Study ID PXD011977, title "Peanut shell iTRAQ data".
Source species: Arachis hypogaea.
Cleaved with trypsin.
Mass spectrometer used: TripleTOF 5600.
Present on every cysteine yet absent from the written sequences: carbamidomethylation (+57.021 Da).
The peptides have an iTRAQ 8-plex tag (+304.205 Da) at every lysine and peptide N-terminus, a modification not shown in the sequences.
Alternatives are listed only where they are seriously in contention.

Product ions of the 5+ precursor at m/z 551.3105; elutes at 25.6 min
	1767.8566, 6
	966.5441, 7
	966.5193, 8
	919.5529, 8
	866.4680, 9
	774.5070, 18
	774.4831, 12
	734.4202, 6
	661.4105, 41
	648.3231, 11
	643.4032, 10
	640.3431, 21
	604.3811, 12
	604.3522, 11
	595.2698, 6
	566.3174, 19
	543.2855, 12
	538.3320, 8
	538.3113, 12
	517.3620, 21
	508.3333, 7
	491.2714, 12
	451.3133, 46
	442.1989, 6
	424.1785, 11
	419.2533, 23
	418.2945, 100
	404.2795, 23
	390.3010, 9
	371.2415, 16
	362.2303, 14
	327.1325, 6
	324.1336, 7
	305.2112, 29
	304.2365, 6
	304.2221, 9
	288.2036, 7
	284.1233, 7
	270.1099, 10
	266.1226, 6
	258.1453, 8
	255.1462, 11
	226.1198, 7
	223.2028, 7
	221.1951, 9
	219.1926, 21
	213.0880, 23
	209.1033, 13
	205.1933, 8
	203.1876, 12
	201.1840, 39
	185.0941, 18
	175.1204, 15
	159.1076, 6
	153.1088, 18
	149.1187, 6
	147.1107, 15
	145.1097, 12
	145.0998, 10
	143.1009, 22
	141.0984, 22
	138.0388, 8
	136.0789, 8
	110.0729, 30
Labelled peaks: H immonium at 110.07; int(SGL) at 258.15; int(AHG) at 266.12; int(PDA) at 284.12; intact tag at 305.21; a1 at 390.30; b1 at 418.29; y1 at 451.31; b2 at 517.36; y7-H2O^2 at 543.29; b4-H2O at 643.40; b4 at 661.41; b5 at 774.51; y6 at 966.54
Sequences that fit:
* LVSGLIPDAGTIHAHGEETVK, 90%
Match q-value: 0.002; Order not fixed by the main ion series: S3-G4, I6-H15, G16-V20